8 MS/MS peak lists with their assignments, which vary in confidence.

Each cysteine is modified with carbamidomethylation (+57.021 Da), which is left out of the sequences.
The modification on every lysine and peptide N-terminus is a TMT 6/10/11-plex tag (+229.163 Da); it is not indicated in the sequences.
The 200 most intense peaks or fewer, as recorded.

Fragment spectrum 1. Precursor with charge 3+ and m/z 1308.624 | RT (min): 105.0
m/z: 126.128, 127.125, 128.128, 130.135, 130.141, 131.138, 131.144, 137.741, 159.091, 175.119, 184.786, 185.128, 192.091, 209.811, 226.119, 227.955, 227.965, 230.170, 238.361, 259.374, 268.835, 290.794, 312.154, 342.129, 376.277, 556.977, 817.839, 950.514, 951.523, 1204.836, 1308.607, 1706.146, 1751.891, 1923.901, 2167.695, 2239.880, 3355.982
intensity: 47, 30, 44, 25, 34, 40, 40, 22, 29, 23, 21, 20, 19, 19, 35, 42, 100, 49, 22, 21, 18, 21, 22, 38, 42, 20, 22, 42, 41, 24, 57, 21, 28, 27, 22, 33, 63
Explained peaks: no ion series assigned
Rank 1: no reliable match
Measured neutral mass: 3922.850 Da

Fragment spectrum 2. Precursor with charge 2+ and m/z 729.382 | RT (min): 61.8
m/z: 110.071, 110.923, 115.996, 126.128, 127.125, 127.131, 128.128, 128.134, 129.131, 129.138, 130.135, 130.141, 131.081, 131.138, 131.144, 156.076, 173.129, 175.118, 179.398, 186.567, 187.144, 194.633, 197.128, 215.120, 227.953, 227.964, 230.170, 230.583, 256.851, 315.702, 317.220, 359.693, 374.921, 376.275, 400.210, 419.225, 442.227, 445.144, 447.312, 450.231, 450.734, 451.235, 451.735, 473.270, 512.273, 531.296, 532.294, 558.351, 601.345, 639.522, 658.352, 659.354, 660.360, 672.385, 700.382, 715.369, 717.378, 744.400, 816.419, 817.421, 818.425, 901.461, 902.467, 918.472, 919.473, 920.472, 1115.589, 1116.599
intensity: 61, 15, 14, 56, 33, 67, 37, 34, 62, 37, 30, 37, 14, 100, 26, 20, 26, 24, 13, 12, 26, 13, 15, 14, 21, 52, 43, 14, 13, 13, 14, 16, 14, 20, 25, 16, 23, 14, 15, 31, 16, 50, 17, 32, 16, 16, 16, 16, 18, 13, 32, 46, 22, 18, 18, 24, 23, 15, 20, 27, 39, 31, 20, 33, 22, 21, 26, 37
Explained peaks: no ion series assigned
Rank 1: none found
Measured neutral mass: 1456.749 Da

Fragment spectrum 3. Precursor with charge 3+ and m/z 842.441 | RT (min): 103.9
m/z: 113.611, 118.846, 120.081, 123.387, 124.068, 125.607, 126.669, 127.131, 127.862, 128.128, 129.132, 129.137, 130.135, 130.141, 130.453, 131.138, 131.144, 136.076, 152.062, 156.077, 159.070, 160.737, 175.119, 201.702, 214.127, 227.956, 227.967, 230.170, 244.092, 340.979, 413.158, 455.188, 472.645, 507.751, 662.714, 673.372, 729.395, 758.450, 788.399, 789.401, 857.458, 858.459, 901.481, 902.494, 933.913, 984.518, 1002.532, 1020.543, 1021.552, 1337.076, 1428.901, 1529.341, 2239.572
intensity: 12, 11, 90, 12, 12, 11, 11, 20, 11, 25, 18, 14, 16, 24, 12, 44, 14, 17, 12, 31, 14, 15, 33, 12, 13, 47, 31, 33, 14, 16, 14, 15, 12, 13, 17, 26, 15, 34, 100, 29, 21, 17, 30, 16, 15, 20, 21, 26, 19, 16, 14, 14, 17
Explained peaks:
- y1 +R, 175.119
- y7, 758.450
- y9 +FD, 1020.543
- b4, 673.372
- b5 +D, 788.399
- b6 +L, 901.481
- b7 +T, 1002.532
- b7-H2O, 984.518
- DQ internal, 244.092
- immonium F, 120.081
- tag ion, 230.170
- tag reporter, 127.131
- tag reporter, 128.128
- tag reporter, 129.132
- tag reporter, 129.137
- tag reporter, 130.135
- tag reporter, 130.141
- tag reporter, 131.138
- tag reporter, 131.144
- b5 13C, 789.401
- y9 13C, 1021.552
Rank 1: SQLDDLTFDQLFDNIAITAR
Chance of being right: 90%
Elemental formula: C109[13C]4H178N27[15N]O37
Theoretical neutral mass: 2524.3012 Da
Backbone bonds with an ion: 7 of 19
Measured neutral mass: 2524.301 Da

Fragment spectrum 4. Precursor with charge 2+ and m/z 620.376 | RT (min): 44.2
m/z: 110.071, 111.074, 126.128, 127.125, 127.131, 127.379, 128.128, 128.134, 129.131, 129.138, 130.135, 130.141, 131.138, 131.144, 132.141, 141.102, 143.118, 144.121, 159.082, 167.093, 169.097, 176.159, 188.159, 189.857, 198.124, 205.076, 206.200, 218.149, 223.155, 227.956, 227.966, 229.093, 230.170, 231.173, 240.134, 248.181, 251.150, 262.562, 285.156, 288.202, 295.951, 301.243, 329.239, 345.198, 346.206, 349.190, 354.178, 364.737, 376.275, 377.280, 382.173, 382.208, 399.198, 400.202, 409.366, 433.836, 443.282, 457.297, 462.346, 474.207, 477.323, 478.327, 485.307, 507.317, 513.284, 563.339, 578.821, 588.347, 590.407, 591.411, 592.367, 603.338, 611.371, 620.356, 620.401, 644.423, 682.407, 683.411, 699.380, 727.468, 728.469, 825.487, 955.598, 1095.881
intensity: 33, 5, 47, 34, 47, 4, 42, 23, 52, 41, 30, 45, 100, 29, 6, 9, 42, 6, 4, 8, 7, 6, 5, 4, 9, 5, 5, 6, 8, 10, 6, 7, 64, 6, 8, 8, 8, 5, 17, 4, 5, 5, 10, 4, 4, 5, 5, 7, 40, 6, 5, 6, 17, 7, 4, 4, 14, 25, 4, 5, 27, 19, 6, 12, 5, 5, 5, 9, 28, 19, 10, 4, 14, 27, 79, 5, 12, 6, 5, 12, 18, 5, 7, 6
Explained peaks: no ion series assigned
Rank 1: no reliable match
Measured neutral mass: 1238.737 Da

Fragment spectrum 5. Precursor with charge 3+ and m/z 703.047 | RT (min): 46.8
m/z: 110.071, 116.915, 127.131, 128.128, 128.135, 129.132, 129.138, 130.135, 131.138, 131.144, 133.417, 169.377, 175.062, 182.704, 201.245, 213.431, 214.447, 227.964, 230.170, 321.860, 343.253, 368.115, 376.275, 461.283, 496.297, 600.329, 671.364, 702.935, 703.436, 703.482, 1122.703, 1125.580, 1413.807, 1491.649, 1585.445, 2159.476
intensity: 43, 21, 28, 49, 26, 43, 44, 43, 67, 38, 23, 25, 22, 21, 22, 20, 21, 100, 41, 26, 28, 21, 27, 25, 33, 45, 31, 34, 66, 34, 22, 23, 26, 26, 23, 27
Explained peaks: no ion series assigned
Rank 1: none found
Measured neutral mass: 2106.119 Da

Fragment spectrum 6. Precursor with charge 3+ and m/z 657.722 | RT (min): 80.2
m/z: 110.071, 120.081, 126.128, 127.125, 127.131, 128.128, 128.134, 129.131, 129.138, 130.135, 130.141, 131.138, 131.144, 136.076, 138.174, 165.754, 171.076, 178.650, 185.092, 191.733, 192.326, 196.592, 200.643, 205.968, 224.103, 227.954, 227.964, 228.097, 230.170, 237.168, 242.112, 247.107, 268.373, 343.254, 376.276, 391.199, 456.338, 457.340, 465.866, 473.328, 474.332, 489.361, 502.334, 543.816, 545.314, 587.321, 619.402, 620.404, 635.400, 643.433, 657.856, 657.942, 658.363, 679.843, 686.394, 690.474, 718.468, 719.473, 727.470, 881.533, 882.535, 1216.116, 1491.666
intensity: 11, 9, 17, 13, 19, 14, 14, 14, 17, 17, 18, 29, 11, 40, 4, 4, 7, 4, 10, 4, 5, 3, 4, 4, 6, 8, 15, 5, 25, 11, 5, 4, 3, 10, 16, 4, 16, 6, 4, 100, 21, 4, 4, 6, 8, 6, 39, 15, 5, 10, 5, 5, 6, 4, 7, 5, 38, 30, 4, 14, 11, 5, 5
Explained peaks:
- y1 +K, 376.276
- y2 +P, 473.328
- y2^2+, 237.168
- y4 +GL, 643.433
- b1 +L, 343.254
- b2 +L, 456.338
- b3 +Y, 619.402
- b4 +V, 718.468
- b5 +Y, 881.533
- a4, 690.474
- immonium Y, 136.076
- tag ion, 230.170
- tag reporter, 126.128
- tag reporter, 127.125
- tag reporter, 127.131
- tag reporter, 128.128
- tag reporter, 128.134
- tag reporter, 129.131
- tag reporter, 129.138
- tag reporter, 130.135
- tag reporter, 130.141
- tag reporter, 131.138
- tag reporter, 131.144
- b2 13C, 457.340
- y2 13C, 474.332
- b3 13C, 620.404
- b4 13C, 719.473
- b5 13C, 882.535
Rank 1: LLYVYTSGTTGLPK
Chance of being right: 95%
Elemental formula: C87[13C]8H153N17[15N]2O25
Theoretical neutral mass: 1970.1494 Da
Backbone bonds with an ion: 8 of 13
Measured neutral mass: 1970.144 Da

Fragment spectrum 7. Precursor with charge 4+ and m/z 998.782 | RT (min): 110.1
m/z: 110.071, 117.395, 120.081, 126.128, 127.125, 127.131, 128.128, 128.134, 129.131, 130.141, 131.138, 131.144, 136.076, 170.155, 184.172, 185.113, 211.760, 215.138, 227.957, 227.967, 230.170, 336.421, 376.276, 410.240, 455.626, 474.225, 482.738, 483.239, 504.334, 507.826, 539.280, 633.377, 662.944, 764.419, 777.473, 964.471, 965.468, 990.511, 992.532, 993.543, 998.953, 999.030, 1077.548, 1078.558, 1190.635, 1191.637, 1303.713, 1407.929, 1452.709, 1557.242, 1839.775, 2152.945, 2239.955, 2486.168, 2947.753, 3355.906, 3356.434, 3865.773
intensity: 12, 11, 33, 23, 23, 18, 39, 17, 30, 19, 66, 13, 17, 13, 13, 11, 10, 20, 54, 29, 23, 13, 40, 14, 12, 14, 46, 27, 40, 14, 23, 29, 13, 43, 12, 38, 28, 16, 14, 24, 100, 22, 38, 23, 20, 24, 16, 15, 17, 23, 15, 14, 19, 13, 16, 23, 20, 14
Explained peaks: no ion series assigned
Rank 1: not identified
Measured neutral mass: 3991.099 Da

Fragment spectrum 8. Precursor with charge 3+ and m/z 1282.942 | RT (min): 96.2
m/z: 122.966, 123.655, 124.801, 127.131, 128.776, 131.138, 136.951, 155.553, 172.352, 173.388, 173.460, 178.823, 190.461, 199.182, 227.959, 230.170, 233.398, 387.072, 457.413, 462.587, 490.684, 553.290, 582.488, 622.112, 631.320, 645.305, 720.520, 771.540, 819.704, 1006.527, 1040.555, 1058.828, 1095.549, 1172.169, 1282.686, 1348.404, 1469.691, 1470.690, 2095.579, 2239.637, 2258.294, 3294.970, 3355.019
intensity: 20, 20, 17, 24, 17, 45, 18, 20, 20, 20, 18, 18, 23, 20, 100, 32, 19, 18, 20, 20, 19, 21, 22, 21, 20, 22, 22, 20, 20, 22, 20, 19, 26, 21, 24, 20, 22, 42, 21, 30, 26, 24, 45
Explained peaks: no ion series assigned
Rank 1: none found
Measured neutral mass: 3845.804 Da

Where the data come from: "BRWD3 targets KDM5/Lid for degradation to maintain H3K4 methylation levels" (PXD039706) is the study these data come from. Organism: Drosophila melanogaster. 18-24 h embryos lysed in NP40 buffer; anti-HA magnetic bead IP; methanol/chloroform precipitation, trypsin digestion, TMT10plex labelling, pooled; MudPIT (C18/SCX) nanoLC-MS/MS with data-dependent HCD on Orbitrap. Recorded for this sample: material: embryos; time: 18-24 h after egg laying; extract: anti-HA immunoprecipitation; mixed conditions: BRWD3-HA IP and Oregon-R control IP, 3 replicates each. Peptides were generated by digestion with trypsin. MS/MS on Orbitrap Fusion, fragmentation by HCD.